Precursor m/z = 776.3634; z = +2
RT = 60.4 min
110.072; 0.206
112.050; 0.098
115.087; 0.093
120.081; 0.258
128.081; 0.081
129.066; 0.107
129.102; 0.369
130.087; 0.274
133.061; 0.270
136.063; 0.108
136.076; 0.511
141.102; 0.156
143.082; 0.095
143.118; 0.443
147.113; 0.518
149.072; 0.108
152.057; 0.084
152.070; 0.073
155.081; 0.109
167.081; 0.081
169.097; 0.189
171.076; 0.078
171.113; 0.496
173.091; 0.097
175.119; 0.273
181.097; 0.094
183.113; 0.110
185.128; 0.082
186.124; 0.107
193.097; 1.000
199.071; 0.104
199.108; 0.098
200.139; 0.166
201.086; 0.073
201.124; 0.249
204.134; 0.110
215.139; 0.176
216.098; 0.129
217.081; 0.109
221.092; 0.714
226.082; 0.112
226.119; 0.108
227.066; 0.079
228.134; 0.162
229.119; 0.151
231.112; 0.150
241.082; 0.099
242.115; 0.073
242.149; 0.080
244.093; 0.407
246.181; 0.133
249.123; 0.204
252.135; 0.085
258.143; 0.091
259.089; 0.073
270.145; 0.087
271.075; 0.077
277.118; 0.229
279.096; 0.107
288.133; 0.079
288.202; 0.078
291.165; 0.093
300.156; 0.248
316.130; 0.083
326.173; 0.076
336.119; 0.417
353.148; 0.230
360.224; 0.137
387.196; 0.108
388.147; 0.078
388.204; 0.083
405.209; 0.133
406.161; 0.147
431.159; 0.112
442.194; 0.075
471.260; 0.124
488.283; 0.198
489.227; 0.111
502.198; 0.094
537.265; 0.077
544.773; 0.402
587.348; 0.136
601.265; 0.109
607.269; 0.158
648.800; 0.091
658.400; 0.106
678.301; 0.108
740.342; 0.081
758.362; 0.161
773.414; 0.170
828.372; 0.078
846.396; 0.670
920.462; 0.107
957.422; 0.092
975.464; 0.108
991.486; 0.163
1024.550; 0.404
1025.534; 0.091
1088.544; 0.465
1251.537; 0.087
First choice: GYDQPAM(ox)DAVQNVK, 0.99
PTMs: oxidation on M7 | Elemental formula: C65H102N18O24S | Backbone bonds with an ion: 10 of 13 | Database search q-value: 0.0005 | Protein's organism: Caenorhabditis elegans | Measured neutral mass: 1550.712 Da
Peaks accounted for:
| m/z | ion |
|---|---|
| 129.10 | y1-H2O+ |
| 130.09 | y1-NH3+ |
| 136.08 | imm Y |
| 147.11 | y1+ |
| 193.10 | a2+ |
| 221.09 | b2+ |
| 246.18 | y2+ |
| 316.13 | internal PAM(ox) |
| 336.12 | b3+ |
| 360.22 | y3+ |
| 431.16 | internal PAM(ox)D |
| 471.26 | y4-NH3+ |
| 488.28 | y4+ |
| 502.20 | internal PAM(ox)DA |
| 544.77 | y10++ |
| 587.35 | y5+ |
| 601.27 | internal PAM(ox)DAV |
| 773.41 | y7+ |
| 991.49 | y9+ |
| 1088.54 | y10+ |

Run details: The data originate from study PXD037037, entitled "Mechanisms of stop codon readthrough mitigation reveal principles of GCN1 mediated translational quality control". Species listed for the study: Caenorhabditis elegans and Homo sapiens. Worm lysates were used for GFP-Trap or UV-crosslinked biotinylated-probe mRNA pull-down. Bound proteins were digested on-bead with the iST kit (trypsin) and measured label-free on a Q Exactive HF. Enzymatic digestion was performed using trypsin. Setup: Q Exactive HF, HCD.